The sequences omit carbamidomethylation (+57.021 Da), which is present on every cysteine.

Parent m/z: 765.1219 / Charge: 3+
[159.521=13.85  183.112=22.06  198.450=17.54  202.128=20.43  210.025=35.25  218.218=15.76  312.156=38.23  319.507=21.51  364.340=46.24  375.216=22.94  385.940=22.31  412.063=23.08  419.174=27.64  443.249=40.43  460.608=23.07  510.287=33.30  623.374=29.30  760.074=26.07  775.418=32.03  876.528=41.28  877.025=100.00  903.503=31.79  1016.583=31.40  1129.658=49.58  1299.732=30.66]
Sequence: VTELVPLVAEILIKEFGAVPR (high)
Chemical formula: C108H181N25O29
Calculated mass: 2292.3457 Da
Precursor mass error: -0.8 ppm
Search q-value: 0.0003
Observed mass: 2292.344 Da
Peak annotations:
183.112,b2-H2O
312.156,b3-H2O
443.249,b4
623.374,PLVAEI internal
775.418,y7
876.528,y16 2+
903.503,y8
1016.583,y9
1129.658,y10

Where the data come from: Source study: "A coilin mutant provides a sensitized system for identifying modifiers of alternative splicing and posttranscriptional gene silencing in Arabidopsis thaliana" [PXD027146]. This one is from Arabidopsis thaliana. Sample conditions: strain: Col-0; material: seedlings; time: 2 weeks old. Protein cleavage by trypsin. The spectra come from Q Exactive, and fragmentation was by HCD.